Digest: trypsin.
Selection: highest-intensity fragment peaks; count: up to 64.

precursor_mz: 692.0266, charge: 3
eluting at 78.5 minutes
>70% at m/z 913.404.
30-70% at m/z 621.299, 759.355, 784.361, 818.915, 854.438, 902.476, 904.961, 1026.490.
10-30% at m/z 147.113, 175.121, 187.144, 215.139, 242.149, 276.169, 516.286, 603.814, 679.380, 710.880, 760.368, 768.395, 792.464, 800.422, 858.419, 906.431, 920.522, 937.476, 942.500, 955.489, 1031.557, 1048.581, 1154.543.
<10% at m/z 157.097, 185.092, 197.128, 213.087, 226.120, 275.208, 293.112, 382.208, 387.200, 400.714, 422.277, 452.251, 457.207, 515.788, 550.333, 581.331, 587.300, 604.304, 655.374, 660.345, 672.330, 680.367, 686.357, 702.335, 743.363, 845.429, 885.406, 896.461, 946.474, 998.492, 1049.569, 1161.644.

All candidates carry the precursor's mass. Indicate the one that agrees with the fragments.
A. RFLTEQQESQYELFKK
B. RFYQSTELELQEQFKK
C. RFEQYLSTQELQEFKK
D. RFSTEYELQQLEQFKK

D

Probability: 0.99
Assigned peaks: y1 = 147.113 | y2 = 275.208 | y3 = 422.277 | y4 = 550.333 | y5 = 679.380 | y6 = 792.464 | y7 = 920.522 | y8 = 1048.581 | y9++ = 581.331 | b5 = 621.299 | b6 = 784.361 | b7 = 913.404 | b7++ = 457.207 | b8 = 1026.490 | b9 = 1154.543 | y7-NH3++ = 452.251 | y8-NH3 = 1031.557 | y8-H2O++ = 515.788 | y8-NH3++ = 516.286 | a7 = 885.406 | a8 = 998.492 | precursor-NH3+++ = 686.357 | internal LQ = 242.149 | internal FK = 276.169 | internal EY = 293.112